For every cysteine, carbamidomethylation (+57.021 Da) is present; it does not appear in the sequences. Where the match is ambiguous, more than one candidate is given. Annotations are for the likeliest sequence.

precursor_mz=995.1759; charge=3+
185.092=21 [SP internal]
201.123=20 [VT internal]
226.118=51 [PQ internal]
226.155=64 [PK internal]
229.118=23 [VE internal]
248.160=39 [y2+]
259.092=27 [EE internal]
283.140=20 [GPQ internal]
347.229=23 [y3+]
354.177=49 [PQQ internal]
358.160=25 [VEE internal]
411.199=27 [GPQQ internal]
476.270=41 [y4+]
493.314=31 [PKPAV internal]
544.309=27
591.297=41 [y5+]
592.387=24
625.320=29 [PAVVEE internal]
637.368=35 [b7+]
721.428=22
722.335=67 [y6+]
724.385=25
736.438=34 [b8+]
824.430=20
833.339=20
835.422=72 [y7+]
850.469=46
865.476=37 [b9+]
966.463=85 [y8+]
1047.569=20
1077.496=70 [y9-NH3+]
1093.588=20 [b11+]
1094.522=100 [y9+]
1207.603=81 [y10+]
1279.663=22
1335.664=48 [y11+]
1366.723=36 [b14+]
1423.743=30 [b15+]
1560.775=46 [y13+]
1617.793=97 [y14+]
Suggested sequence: GSPKPAVVEEVTTAGPQQIQMLMDEVTK
ID confidence: firm
Competing matches: n/a
Calculated mass: 2982.5042 Da; Mass error: +0.6 ppm; Intensity explained: 86%; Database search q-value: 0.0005; Order not fixed by the main ion series: G1-V7, E10-V11, T12-A14, P16-Q17, T27-K28

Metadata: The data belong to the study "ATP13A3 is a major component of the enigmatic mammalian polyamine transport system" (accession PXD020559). The biological source of the sample is Cricetulus griseus. The study asks why mutant Chinese hamster ovary cells (CHO-MG) take up less polyamine and resist the polyamine synthesis inhibitor MGBG. Label-free membrane proteomics compared four biological replicates each of wild-type CHO and CHO-MG cells, alongside genome sequencing and knockdown or complementation of ATP13A3. Conditions of this sample: strain: CHO cells; material: cells; extract: membrane fraction. Digestion of the proteins employed trypsin. Instrument of acquisition: Q Exactive HF. Fragments with a clear isotope pattern were recalculated as singly charged ions.